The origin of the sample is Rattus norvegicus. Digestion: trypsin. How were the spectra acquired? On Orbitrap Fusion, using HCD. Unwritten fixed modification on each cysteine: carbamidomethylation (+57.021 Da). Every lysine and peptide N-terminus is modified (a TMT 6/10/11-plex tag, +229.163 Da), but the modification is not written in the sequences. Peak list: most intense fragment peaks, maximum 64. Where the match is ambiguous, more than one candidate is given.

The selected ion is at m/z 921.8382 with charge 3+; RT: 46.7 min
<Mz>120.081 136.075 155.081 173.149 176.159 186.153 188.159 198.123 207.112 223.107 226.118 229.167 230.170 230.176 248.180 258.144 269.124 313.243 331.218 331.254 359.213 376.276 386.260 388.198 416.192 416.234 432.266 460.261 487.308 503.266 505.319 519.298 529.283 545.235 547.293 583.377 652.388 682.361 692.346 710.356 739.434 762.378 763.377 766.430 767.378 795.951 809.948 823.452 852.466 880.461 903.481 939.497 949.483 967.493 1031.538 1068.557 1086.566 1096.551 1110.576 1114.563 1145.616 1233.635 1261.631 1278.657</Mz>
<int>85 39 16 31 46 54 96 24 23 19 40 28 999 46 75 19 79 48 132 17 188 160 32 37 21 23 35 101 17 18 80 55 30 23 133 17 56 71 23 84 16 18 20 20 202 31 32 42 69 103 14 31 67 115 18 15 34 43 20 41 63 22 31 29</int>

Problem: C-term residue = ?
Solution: The residue is lysine (K).

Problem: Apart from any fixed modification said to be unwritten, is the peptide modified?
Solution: No, there is none to report.

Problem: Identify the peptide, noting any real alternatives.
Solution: ETSYGLSFFKPQPGNFEK 99%

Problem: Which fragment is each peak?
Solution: [(376.276, "y1"), (505.319, "y2"), (652.388, "y3"), (766.430, "y4"), (823.452, "y5"), (1145.616, "y8"), (359.213, "b1"), (460.261, "b2"), (547.293, "b3"), (710.356, "b4"), (767.378, "b5"), (880.461, "b6"), (967.493, "b7"), (1114.563, "b8"), (1261.631, "b9"), (809.948, "b10^2"), (487.308, "y2-H2O"), (903.481, "y6-NH3"), (1031.538, "y7-NH3"), (529.283, "b3-H2O"), (692.346, "b4-H2O"), (949.483, "b7-H2O"), (1096.551, "b8-H2O"), (331.218, "a1"), (432.266, "a2"), (519.298, "a3"), (682.361, "a4"), (852.466, "a6"), (939.497, "a7"), (1086.566, "a8"), (1233.635, "a9"), (155.081, "PG internal"), (198.123, "PQ-CO internal"), (226.118, "PQ internal"), (258.144, "GLS internal"), (269.124, "PGN internal"), (416.192, "PGNF internal"), (545.235, "PGNFE internal"), (583.377, "KPQ internal"), (739.434, "SFFK internal"), (120.081, "imm F"), (136.075, "imm Y"), (230.170, "intact tag")]

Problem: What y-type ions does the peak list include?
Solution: y1, y2, y3, y4, y5 and y8.

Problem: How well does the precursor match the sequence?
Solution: Error +1.4 ppm vs. calculated m/z 921.8369.

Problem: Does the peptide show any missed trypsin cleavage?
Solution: None present.

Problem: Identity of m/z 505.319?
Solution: m/z 505.319: y2, the last 2 residues (EK), charge 1+.